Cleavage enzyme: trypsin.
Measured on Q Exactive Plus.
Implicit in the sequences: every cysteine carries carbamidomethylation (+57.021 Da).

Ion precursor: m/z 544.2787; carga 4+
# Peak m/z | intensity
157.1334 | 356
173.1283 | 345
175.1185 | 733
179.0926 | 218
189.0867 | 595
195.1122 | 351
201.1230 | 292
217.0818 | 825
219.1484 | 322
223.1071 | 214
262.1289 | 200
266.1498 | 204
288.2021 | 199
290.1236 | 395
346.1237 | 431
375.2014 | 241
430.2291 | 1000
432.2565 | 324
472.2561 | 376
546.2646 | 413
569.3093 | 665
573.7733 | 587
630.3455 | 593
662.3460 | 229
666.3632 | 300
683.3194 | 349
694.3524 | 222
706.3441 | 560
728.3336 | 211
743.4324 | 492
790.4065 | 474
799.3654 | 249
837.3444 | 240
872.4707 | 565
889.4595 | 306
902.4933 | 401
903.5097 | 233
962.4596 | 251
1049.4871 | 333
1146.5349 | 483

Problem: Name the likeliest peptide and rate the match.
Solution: VFQPPPPPPAPSGDGATEKER
Est. probability: 99%

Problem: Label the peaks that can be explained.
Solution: 175.1185 is y1 +R, 432.2565 is y3 +KE, 662.3460 is y5 +TE, 790.4065 is y7 +GA, 962.4596 is y9 +GD, 1049.4871 is y10 +S, 1146.5349 is y11 +P, 573.7733 is y11 2+, 706.3441 is y14 2+ +PPA, 375.2014 is b3 +VFQ, 472.2561 is b4 +P, 569.3093 is b5 +P, 666.3632 is b6 +P, 219.1484 is a2, 266.1498 is internal PPA, 430.2291 is internal ATEK

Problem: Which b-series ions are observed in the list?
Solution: b3, b4, b5 and b6.

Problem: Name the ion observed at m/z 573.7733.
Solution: The identity of the m/z 573.7733 peak is y11 2+: the last 11 residues (PSGDGATEKER), charge 2+.